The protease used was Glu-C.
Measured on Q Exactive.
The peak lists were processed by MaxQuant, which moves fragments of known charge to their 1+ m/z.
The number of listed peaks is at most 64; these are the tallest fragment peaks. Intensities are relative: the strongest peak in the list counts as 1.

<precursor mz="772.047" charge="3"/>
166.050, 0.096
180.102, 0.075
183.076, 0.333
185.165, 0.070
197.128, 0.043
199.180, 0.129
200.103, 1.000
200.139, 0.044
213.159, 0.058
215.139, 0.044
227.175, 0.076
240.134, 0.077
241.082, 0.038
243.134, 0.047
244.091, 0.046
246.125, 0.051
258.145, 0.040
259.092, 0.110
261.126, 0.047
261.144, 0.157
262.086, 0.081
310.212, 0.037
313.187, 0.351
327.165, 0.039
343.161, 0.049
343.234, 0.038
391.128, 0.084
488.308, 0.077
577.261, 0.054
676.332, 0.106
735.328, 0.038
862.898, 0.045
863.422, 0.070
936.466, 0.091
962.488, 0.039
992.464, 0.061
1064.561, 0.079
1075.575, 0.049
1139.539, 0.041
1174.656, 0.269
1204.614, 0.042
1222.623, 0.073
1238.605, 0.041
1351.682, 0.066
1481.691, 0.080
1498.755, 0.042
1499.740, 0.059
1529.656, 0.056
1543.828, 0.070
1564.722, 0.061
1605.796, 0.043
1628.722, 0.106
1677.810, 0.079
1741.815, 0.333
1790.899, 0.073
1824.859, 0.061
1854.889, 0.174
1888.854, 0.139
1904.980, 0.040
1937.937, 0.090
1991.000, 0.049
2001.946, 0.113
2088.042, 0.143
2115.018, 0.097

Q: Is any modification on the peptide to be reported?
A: Yep: oxidation on M5.

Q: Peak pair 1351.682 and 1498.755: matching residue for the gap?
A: The two peaks differ by 147.073; this matches phenylalanine (F), residue mass 147.068.

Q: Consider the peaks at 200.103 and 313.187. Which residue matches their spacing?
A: Observed 113.084, residue mass 113.084, matched to leucine or isoleucine (L/I).

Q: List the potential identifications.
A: AQLLM(+15.99)NEFESAKGDFEKVLE, 0.99

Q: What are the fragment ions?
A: b2 (200.10) | b3 (313.19) | b2-NH3 (183.08) | y15 (1741.82) | y2 (261.14) | y16 (1888.85) | LL-CO internal (199.18) | y17 (2001.95) | y12++ (676.33) | y18 (2115.02) | y8 (936.47) | y17-CH4SO (1937.94) | M(+15.99)NE internal (391.13) | M(+15.99)N internal (262.09) | y9 (1064.56) | y4 (488.31) | EK-H2O internal (240.13) | LL internal (227.18) | y11 (1222.62) | VL-CO internal (185.17) | y12 (1351.68) | y16-CH4SO (1824.86) | y17-H2O++ (992.46) | VL internal (213.16) | LM(+15.99) internal (261.13) | y2-H2O (243.13) | NE internal (244.09) | y15-NH3++ (862.90) | AK internal (200.14) | y13 (1498.76) | y11-H2O (1204.61) | EK internal (258.15)